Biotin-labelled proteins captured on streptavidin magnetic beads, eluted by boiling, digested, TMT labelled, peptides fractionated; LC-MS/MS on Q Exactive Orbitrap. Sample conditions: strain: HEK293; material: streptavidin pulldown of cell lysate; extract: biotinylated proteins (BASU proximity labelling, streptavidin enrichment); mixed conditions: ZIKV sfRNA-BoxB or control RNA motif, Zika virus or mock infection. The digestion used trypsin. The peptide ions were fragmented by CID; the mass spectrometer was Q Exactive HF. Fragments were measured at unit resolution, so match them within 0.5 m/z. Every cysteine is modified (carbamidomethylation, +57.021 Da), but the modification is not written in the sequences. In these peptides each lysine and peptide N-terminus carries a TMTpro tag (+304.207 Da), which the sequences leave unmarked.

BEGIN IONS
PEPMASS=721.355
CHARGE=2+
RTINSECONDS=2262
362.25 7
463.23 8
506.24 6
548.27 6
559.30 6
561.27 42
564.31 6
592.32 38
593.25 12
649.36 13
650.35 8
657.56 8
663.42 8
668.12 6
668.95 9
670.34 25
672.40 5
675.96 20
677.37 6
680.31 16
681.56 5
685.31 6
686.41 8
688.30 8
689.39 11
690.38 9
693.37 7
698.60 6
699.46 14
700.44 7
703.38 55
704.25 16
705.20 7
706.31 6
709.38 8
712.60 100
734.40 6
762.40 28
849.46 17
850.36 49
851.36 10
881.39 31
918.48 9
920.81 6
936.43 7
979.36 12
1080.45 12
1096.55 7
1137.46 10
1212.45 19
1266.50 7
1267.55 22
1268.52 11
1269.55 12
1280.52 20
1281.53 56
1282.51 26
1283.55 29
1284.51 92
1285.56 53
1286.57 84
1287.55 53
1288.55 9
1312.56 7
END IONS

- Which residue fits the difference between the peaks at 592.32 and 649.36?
  They sit 57.04 apart, and that matches glycine (G) (residue mass 57.02).

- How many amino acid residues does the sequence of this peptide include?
  Length: 11 residues.

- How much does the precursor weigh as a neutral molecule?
  Multiplying (m/z − 1.00728) by 2 gives a neutral mass of 1440.695 Da.

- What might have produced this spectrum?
  GTEGLSSCGNR (confidence 0.99)

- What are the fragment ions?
  b1+	362.25
b2+	463.23
y4+	506.24
a3+	564.31
b3+	592.32
y5+	593.25
b4+	649.36
y6+	680.31
parent-H2O++	712.60
a5+	734.40
b5+	762.40
b6+	849.46
y8+	850.36
y8+ isotope	851.36
b7-H2O+	918.48
b7+	936.43
y9+	979.36
y10+	1080.45
b8+	1096.55
b10+	1267.55
b10+ isotope	1268.52